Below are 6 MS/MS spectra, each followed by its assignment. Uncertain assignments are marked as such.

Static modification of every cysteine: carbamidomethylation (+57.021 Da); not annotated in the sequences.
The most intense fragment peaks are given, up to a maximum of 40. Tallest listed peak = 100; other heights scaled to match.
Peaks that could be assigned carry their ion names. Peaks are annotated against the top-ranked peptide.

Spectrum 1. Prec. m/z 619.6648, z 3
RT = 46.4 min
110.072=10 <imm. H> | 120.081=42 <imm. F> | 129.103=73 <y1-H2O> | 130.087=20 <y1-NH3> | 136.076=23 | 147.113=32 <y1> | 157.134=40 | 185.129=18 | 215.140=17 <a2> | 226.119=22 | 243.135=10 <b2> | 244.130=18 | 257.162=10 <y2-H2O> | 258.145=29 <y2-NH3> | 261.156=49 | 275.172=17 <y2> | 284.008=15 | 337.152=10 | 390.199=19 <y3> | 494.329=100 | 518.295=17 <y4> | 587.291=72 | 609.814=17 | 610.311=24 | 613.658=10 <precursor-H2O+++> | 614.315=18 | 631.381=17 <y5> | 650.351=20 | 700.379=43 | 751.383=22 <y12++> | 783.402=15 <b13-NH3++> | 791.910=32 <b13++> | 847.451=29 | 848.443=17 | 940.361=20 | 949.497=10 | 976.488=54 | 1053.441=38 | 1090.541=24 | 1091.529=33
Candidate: ELLHFSIEQEIKDQK (very strong)
Species: Homo sapiens
Order taken from the database: E1-L2, H4-E10

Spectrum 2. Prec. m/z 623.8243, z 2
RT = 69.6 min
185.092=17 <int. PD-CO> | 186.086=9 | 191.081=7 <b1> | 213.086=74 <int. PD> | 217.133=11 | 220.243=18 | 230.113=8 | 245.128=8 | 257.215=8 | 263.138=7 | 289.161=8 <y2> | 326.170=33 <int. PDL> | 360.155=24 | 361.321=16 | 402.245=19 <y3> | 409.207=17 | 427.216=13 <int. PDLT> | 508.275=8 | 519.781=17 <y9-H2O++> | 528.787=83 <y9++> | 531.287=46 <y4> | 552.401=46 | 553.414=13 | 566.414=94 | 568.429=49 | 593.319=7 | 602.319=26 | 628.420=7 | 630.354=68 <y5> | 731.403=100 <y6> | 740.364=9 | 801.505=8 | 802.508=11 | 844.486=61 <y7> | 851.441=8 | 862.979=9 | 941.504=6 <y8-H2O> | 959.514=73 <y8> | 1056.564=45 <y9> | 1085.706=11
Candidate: [Carbamyl]-FPDLTVELNR (very strong)
Species: Homo sapiens
Order taken from the database: N9-R10

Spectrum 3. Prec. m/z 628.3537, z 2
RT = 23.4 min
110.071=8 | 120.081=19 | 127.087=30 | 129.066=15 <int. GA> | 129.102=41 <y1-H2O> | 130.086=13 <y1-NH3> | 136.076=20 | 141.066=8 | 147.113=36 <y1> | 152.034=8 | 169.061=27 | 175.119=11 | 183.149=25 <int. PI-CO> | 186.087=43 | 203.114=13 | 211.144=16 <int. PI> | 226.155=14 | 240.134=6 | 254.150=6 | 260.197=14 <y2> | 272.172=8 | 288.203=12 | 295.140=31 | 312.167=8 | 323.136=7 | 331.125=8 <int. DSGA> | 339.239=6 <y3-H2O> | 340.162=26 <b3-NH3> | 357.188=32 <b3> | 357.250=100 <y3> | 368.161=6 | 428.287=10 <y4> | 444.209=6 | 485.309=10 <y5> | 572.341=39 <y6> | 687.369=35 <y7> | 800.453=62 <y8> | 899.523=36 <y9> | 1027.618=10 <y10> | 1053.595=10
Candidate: [Carbamyl]-GQKVLDSGAPIK (moderate); alternatively GQK[Carbamyl]VLDSGAPIK (very weak)
Species: Homo sapiens

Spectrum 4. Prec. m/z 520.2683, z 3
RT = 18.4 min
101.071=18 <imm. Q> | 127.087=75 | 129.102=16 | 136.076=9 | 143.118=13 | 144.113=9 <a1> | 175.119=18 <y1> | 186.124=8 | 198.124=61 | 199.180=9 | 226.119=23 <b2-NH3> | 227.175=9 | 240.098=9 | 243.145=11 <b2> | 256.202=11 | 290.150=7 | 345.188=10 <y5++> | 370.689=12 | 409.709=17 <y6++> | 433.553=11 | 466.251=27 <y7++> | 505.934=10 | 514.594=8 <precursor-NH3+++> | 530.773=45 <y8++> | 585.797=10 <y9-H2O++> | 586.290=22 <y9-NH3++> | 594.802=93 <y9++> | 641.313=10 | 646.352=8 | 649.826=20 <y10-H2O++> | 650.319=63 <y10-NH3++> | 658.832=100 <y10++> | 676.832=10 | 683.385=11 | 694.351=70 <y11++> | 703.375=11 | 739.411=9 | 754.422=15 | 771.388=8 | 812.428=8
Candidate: [Carbamyl]-KAQQELEEQTRR (strong)
Species: Homo sapiens
Order taken from the database: E8-R11

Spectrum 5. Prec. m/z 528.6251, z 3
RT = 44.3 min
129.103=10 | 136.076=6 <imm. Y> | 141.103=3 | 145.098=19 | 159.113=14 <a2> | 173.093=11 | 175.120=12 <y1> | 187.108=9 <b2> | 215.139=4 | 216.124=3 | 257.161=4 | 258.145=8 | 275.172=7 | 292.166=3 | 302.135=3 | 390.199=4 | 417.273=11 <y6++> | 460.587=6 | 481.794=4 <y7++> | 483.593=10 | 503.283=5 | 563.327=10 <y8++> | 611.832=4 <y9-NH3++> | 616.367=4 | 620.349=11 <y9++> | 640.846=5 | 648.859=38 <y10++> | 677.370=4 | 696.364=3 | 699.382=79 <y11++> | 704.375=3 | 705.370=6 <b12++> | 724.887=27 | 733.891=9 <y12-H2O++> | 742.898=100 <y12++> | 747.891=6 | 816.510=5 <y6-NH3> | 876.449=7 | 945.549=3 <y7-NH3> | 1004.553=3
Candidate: VSTGNYEYRLILR (very strong)
Species: Homo sapiens
Order taken from the database: Y8-L12

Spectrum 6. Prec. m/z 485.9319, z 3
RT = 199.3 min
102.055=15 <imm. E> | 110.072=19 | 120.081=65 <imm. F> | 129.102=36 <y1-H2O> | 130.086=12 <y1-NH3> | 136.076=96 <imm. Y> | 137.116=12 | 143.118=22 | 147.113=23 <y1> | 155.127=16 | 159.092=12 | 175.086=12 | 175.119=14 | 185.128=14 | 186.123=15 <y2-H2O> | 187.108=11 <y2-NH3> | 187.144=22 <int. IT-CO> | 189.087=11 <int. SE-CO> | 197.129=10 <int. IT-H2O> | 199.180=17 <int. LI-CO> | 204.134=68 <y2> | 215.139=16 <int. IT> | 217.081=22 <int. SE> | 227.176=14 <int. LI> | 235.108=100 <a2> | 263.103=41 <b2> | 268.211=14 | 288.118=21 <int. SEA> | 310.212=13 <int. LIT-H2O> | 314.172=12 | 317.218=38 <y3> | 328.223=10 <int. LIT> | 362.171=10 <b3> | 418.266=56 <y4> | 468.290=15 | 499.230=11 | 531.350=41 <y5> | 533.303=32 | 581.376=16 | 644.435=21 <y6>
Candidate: DFVSEAYLITLGK (weak); alternatively DFVSEAYLLTLGK (weak)

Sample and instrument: Sample from Homo sapiens. Protein cleavage by trypsin. Ions fragmented via HCD.